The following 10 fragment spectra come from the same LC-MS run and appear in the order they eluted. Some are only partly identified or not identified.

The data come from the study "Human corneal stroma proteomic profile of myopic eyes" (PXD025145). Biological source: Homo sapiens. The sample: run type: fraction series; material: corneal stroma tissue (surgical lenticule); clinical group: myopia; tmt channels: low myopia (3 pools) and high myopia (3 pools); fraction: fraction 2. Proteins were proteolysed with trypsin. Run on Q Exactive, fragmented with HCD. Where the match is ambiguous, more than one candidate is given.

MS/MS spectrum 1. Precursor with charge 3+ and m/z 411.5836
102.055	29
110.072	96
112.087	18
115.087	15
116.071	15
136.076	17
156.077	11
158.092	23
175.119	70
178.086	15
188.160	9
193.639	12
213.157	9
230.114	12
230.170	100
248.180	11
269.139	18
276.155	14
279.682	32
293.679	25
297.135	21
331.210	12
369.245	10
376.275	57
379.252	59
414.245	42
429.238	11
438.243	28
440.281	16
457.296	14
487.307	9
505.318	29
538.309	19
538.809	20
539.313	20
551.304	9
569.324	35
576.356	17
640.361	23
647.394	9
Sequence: [TMT6plex]-RAEAAEK[TMT6plex] (confidence 0.99)
What each peak is:
  102.055 immonium E
  112.087 immonium R-NH3
  193.639 b1++
  230.170 intact tag
  293.679 b3++
  376.275 y1+
  429.238 b6++
  440.281 b2-NH3+
  487.307 y2-H2O+
  505.318 y2+
  569.324 b3-NH3+
  576.356 y3+
  640.361 b4-NH3+
  647.394 y4+

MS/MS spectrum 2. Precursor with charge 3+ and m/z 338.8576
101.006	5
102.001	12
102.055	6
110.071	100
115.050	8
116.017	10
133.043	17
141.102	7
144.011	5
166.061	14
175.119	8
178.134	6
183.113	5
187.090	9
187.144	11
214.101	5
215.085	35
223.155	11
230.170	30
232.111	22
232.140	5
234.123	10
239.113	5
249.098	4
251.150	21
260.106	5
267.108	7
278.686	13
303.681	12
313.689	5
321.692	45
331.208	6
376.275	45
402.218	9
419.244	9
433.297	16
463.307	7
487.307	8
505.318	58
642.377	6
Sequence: [TMT6plex]-GDQGPVGR (confidence 0.90)
From protein: Collagen alpha-2(I) chain (COL1A2, P08123)
What each peak is:
  175.119 y1+
  230.170 intact tag
  232.140 y2+
  331.208 y3+
  402.218 b2+

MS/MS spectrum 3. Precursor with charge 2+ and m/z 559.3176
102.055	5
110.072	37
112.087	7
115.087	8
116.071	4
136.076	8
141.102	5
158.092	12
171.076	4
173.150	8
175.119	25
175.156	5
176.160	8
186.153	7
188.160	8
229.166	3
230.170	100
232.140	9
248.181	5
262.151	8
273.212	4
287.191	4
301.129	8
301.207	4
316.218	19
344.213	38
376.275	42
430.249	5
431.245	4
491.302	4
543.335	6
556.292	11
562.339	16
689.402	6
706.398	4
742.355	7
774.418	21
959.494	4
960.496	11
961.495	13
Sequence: [TMT6plex]-GGPEDGK[TMT6plex] (confidence 0.50); alternatively [TMT6plex]-GGPDEGK[TMT6plex] (confidence 0.30); alternatively [TMT6plex]-GGPEGDK[TMT6plex] (confidence 0.05)
What each peak is (first sequence):
  102.055 immonium E
  230.170 intact tag
  287.191 b1+
  316.218 a2+
  344.213 b2+
  376.275 y1+
  742.355 b6+
  774.418 y5+

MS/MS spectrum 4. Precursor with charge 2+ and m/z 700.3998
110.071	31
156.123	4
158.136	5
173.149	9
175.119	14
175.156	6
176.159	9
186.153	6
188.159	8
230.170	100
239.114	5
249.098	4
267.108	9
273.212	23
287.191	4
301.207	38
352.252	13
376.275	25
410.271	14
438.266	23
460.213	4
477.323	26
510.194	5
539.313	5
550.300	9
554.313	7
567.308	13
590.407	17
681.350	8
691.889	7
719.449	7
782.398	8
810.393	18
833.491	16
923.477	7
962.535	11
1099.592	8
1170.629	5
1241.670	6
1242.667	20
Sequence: [TMT6plex]-AHENEITK[TMT6plex] (confidence 0.99)
From protein: Decorin (DCN, P07585)
What each peak is:
  110.071 immonium H
  230.170 intact tag
  239.114 internal-HE-CO
  249.098 internal-HE-H2O
  267.108 internal-HE
  273.212 a1+
  301.207 b1+
  376.275 y1+
  410.271 a2+
  438.266 b2+
  477.323 y2+
  510.194 internal-HENE
  539.313 a3+
  550.300 y7++
  567.308 b3+
  590.407 y3+
  681.350 b4+
  691.889 precursor-NH3++
  719.449 y4+
  782.398 a5+
  810.393 b5+
  833.491 y5+
  923.477 b6+
  962.535 y6+
  1099.592 y7+

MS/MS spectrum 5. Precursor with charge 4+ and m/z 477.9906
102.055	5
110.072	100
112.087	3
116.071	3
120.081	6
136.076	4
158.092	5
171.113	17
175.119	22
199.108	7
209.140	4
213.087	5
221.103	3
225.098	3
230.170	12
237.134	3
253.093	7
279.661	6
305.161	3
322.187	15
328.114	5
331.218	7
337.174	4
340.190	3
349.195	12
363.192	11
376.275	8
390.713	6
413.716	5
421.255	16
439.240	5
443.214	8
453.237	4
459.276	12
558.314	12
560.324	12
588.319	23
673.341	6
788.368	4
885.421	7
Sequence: [TMT6plex]-TQEHTPTPDDHVFR (confidence 0.99)
From protein: Inactive carboxypeptidase-like protein X2 (CPXM2, Q8N436)
What each peak is:
  102.055 immonium E
  110.072 immonium H
  112.087 immonium R-NH3
  120.081 immonium F
  158.092 y1-NH3+
  171.113 internal-TP-CO
  175.119 y1+
  199.108 internal-TP
  209.140 internal-HV-CO
  213.087 internal-PD
  225.098 internal-DH-CO
  230.170 intact tag
  237.134 internal-HV
  253.093 internal-DH
  279.661 y4++
  305.161 y2-NH3+
  322.187 y2+
  328.114 internal-PDD
  331.218 b1+
  337.174 y5++
  363.192 b4++
  413.716 b5++
  421.255 y3+
  443.214 y7++
  453.237 b6-H2O++
  459.276 b2+
  558.314 y4+
  560.324 a3+
  588.319 b3+
  673.341 y5+
  788.368 y6+
  885.421 y7+

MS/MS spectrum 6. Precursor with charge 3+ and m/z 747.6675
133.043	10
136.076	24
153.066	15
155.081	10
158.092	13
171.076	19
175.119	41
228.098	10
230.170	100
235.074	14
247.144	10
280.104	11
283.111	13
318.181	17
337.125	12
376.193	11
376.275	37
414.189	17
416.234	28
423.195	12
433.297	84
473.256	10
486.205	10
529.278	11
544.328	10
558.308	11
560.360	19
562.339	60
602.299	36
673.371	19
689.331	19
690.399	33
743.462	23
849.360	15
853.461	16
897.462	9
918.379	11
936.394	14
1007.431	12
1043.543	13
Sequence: [TMT6plex]-ADGESC[Carbamidomethyl]SASM[Oxidation]M[Oxidation]YQEGK[TMT6plex] (confidence 0.99)
From protein: Antithrombin-III (SERPINC1, P01008)
What each peak is:
  133.043 immonium C(cam)
  136.076 immonium Y
  230.170 intact tag
  235.074 internal-SM[Oxidation]
  376.275 y1+
  416.234 b2+
  433.297 y2+
  473.256 b3+
  544.328 y3-H2O+
  562.339 y3+
  602.299 b4+
  673.371 y4-NH3+
  689.331 b5+
  690.399 y4+
  849.360 b6+
  853.461 y5+
  918.379 b7-H2O+
  936.394 b7+
  1007.431 b8+

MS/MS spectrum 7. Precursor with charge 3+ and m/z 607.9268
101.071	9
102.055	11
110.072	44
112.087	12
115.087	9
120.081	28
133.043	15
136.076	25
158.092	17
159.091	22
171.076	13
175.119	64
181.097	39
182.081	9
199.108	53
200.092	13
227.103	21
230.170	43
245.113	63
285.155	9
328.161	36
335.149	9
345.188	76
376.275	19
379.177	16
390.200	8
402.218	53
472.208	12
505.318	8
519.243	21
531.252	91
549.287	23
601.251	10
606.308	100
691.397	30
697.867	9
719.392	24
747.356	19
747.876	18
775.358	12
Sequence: [TMT6plex]-C[Carbamidomethyl]ELDQC[Carbamidomethyl]WEHC[Carbamidomethyl]R (confidence 0.99)
From protein: Prolow-density lipoprotein receptor-related protein 1 (LRP1, Q07954)
What each peak is:
  101.071 immonium Q
  102.055 immonium E
  110.072 immonium H
  112.087 immonium R-NH3
  133.043 immonium C(cam)
  158.092 y1-NH3+
  159.091 immonium W
  175.119 y1+
  230.170 intact tag
  335.149 y2+
  390.200 b1+
  472.208 y3+
  519.243 b2+
  601.251 y4+
  747.356 b4+

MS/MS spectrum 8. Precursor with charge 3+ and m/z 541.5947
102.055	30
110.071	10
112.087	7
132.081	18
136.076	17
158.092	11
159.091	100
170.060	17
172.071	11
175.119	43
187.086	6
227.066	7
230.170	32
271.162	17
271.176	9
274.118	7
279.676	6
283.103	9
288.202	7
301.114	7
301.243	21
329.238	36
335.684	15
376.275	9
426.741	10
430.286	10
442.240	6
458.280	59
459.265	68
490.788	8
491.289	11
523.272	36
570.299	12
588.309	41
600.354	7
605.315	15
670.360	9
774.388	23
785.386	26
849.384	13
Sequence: [TMT6plex]-VEM[Oxidation]EDWEGNLR (confidence 0.99)
From protein: Angiopoietin-related protein 7 (ANGPTL7, O43827)
What each peak is:
  102.055 immonium E
  112.087 immonium R-NH3
  158.092 y1-NH3+
  159.091 immonium W
  172.071 internal-GN
  175.119 y1+
  230.170 intact tag
  271.176 y2-NH3+
  283.103 internal-EGN-H2O
  288.202 y2+
  301.114 internal-EGN
  301.243 a1+
  329.238 b1+
  430.286 a2+
  442.240 y4-NH3+
  458.280 b2+
  459.265 y4+
  570.299 y5-H2O+
  588.309 y5+
  605.315 b3+
  670.360 b4-CH4SO+
  774.388 y6+
  785.386 b5-CH4SO+
  849.384 b5+

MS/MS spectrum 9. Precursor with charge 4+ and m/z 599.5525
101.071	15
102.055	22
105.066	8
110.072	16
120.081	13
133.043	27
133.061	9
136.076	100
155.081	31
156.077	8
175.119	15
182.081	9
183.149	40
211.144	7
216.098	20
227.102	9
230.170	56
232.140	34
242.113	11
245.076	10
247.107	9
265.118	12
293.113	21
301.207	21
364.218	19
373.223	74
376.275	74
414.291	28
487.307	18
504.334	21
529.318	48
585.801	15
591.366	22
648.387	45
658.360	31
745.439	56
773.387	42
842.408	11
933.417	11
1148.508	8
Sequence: [TMT6plex]-AIDEDC[Carbamidomethyl]SQYEPIPGSQK[TMT6plex] (confidence 0.99)
From protein: Complement component C8 alpha chain (C8A, P07357)
What each peak is:
  101.071 immonium Q
  102.055 immonium E
  133.043 immonium C(cam)
  136.076 immonium Y
  155.081 internal-PG
  183.149 internal-PI-CO
  211.144 internal-PI
  216.098 internal-SQ
  227.102 internal-EP
  230.170 intact tag
  242.113 internal-PGS
  245.076 internal-DE
  265.118 internal-YE-CO
  293.113 internal-YE
  301.207 b1+
  364.218 y5-H2O++
  373.223 y5++
  376.275 y1+
  414.291 b2+
  487.307 y2-NH3+
  504.334 y2+
  529.318 b3+
  591.366 y3+
  648.387 y4+
  658.360 b4+
  745.439 y5+
  773.387 b5+
  933.417 b6+
  1148.508 b8+

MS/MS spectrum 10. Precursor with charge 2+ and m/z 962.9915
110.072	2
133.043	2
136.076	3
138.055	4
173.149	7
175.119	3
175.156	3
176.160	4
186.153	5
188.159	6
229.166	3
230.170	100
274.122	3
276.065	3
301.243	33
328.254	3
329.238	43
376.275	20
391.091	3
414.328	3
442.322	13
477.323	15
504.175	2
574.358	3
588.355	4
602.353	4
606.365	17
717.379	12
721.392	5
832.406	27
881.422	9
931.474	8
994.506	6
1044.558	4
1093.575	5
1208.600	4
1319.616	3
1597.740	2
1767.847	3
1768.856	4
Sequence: [TMT6plex]-VLC[Carbamidomethyl]DDVIC[Carbamidomethyl]DETK[TMT6plex] (confidence 0.99)
From protein: Collagen alpha-1(I) chain (COL1A1, P02452)
What each peak is:
  133.043 immonium C(cam)
  230.170 intact tag
  274.122 internal-LC[Carbamidomethyl]
  276.065 internal-C[Carbamidomethyl]D
  301.243 a1+
  329.238 b1+
  376.275 y1+
  391.091 internal-C[Carbamidomethyl]DD
  414.328 a2+
  442.322 b2+
  477.323 y2+
  504.175 internal-LC[Carbamidomethyl]DD
  574.358 a3+
  588.355 y3-H2O+
  602.353 b3+
  606.365 y3+
  717.379 b4+
  721.392 y4+
  832.406 b5+
  881.422 y5+
  931.474 b6+
  994.506 y6+
  1044.558 b7+
  1093.575 y7+
  1208.600 y8+
  1319.616 b9+